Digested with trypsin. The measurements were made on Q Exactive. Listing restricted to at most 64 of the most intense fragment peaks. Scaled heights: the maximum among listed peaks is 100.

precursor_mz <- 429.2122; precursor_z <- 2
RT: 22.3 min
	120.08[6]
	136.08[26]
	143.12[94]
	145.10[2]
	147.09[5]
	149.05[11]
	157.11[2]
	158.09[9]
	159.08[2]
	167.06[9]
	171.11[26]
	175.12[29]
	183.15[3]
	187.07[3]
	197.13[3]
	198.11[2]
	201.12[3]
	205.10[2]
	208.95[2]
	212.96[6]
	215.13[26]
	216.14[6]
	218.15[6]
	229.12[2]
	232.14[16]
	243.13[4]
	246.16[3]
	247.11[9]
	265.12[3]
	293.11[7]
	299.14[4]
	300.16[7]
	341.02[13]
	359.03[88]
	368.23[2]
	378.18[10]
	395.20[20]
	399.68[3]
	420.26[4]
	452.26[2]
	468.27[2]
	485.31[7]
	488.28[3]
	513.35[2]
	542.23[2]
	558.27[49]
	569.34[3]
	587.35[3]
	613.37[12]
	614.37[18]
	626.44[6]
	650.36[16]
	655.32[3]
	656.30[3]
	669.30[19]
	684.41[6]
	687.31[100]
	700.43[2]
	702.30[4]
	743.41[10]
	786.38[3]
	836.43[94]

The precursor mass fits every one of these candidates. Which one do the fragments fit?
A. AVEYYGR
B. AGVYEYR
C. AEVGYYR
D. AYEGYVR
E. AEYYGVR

A, peptide AVEYYGR. In terms of matched b and y ions, the counts are 8 for A, 2 for B, 4 for C, 2 for D and 2 for E.

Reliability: confident
Ion assignments:
136.08,immonium Y
143.12,a2
157.11,y1-H2O
158.09,y1-NH3
171.11,b2
175.12,y1
201.12,int. VE-CO
229.12,int. VE
232.14,y2
265.12,int. EY-CO
293.11,int. EY
300.16,b3
378.18,y3-NH3
395.20,y3
558.27,y4
669.30,y5-H2O
687.31,y5
786.38,y6